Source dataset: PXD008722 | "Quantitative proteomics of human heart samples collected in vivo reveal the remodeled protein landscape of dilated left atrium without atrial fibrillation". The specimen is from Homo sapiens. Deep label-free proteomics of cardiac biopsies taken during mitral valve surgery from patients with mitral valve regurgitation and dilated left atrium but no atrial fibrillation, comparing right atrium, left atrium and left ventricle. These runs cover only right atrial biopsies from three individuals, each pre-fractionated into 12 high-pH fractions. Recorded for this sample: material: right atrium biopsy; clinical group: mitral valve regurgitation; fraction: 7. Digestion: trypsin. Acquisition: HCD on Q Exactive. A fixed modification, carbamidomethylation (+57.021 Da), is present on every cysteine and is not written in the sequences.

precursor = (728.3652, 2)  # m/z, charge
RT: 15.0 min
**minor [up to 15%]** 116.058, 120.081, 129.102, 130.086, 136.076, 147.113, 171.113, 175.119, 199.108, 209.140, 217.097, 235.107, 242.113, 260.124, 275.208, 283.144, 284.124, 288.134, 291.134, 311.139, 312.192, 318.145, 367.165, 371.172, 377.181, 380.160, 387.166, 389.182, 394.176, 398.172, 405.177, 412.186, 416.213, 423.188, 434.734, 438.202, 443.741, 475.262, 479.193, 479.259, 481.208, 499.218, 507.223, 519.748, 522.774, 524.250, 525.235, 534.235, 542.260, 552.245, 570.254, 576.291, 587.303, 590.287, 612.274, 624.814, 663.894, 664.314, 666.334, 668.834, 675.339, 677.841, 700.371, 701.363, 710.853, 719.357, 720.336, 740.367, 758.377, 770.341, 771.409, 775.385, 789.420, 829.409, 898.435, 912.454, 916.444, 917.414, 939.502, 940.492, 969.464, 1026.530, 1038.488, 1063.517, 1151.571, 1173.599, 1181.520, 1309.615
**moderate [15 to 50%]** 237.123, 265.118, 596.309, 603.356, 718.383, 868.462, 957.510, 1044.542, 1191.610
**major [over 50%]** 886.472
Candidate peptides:
1. TYFSAPAN[Deamidated]GRDKK, 0.99
Cleavages seen: 10 of 12
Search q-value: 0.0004
Protein's organism: Homo sapiens
Neutral mass: 1454.716 Da
Fragment matches: 147.113 is y1, 275.208 is y2, 603.356 is y5, 718.383 is y6, 789.420 is y7, 886.472 is y8, 443.741 is y8²⁺, 957.510 is y9, 479.259 is y9²⁺, 1044.542 is y10, 522.774 is y10²⁺, 1191.610 is y11, 596.309 is y11²⁺, 677.841 is y12²⁺, 265.118 is b2, 412.186 is b3, 499.218 is b4, 570.254 is b5, 1181.520 is b11, 1309.615 is b12, 129.102 is y1-H2O, 130.086 is y1-NH3, 700.371 is y6-H2O, 701.363 is y6-NH3, 771.409 is y7-H2O, 868.462 is y8-H2O, 434.734 is y8-H2O²⁺, 939.502 is y9-H2O, 940.492 is y9-NH3, 1026.530 is y10-H2O, 1173.599 is y11-H2O, 587.303 is y11-H2O²⁺, 668.834 is y12-H2O²⁺, 394.176 is b3-H2O, 481.208 is b4-H2O, 552.245 is b5-H2O, 720.336 is b7-H2O, 525.235 is b10-NH3²⁺, 237.123 is a2, 542.260 is a5, 719.357 is precursor-H2O²⁺, 217.097 is int. FS-H2O, 235.107 is int. FS, 283.144 is int. YF-CO, 284.124 is int. PAN[Deamidated], 311.139 is int. YF, 380.160 is int. YFS-H2O, 398.172 is int. YFS, 612.274 is int. PAN[Deamidated]GRD, 120.081 is F immonium, 136.076 is Y immonium